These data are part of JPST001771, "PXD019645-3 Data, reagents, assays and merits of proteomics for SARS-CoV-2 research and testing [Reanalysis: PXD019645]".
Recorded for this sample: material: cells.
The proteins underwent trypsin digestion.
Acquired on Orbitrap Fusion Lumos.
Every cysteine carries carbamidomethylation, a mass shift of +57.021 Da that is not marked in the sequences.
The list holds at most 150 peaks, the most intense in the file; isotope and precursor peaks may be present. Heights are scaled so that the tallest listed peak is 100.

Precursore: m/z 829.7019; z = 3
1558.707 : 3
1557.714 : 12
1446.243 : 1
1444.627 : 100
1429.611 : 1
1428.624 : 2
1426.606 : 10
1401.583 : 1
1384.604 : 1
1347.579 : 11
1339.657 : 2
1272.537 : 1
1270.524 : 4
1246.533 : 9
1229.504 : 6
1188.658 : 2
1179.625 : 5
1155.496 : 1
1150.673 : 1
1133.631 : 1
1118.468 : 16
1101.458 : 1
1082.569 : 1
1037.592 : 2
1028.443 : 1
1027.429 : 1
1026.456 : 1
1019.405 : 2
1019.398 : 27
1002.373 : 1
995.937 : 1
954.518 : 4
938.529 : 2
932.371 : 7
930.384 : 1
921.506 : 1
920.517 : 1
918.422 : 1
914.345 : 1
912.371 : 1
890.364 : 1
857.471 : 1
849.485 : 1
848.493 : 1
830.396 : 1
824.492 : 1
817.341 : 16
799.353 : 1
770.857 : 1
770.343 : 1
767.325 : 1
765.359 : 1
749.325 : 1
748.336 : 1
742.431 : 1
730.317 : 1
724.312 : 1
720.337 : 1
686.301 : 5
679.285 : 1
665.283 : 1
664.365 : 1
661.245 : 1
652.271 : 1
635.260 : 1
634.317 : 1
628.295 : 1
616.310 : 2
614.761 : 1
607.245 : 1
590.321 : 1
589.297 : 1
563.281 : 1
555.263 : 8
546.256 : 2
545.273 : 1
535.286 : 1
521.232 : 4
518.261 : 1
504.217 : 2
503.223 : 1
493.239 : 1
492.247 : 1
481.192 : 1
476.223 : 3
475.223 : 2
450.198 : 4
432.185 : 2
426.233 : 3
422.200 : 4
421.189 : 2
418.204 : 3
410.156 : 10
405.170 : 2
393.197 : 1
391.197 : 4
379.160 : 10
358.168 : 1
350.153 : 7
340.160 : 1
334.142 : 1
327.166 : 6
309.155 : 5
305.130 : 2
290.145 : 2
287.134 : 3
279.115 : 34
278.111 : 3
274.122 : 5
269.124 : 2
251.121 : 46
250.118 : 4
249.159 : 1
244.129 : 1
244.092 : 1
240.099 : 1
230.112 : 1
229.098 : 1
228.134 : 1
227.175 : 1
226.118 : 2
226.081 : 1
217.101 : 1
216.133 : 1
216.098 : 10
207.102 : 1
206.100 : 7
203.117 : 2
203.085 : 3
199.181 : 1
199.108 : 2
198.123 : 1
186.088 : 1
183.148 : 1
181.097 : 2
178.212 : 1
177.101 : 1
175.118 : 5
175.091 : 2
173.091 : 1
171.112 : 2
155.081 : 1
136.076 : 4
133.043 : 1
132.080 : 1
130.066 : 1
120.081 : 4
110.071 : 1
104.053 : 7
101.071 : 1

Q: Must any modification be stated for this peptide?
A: No, there is none to report.

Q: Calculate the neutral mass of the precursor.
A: (m/z − 1.00728) × 3 = 2486.084 Da.

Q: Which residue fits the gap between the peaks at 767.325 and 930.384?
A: The residue mass of tyrosine (Y) is 163.063, which matches the gap of 163.059.

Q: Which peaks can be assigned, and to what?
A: 1444.627 = y12; 251.121 = a2; 279.115 = b2; 817.341 = y6; 1118.468 = y9; 1557.714 = y13; 1347.579 = y11; 379.160 = int(TNY); 1426.606 = y12-H2O; 216.098 = int(TN); 410.156 = b3; 1246.533 = y10; 555.263 = y4; 932.371 = y7; 104.053 = imm M; 350.153 = int(FMA); 327.166 = int(PTQ); 1229.504 = y10-NH3; 309.155 = int(PTQ-H2O); 686.301 = y5; 175.118 = y1; 274.122 = int(MAA); 450.198 = int(ATNY); 120.081 = imm F; 250.118 = int(NY-CO); 136.076 = imm Y; 391.197 = int(NYL); 418.204 = y3; 203.085 = int(MA); 278.111 = int(NY); 426.233 = int(PTQV); 1558.707 = y13 13C; 287.134 = int(ATN); 175.091 = int(MA-CO); 421.189 = int(FMAA); 290.145 = y2; 199.108 = int(PT); 226.118 = int(AAT-H2O); 269.124 = int(ATN-H2O); 171.112 = int(PT-CO); 1019.405 = y8; 181.097 = int(PT-H2O); 628.295 = int(PTQVSD); 481.192 = b4; 230.112 = int(TQ); 635.260 = b6-H2O; 614.761 = y10-H2O²⁺; 101.071 = imm Q; 155.081 = int(AT-H2O); 492.247 = int(TNYL); 1002.373 = y8-NH3; 173.091 = int(AT); 930.384 = b8; 244.129 = int(AAT); 217.101 = int(TN) 13C; 912.371 = b8-H2O; 665.283 = y11-H2O²⁺; 110.071 = imm H; 244.092 = int(QD); 767.325 = b7; 228.134 = int(QV)

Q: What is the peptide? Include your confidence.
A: MFMAATNYLPTQVSDMMHQDR 99%

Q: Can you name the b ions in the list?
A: b2, b3, b4, b7 and b8.

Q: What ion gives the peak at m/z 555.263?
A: Ion y4 is the peak at m/z 555.263: the last 4 residues (HQDR), charge 1+.

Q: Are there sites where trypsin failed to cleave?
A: No.

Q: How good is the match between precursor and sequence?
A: Calculation gives m/z 829.7023, hence an error of -0.5 ppm.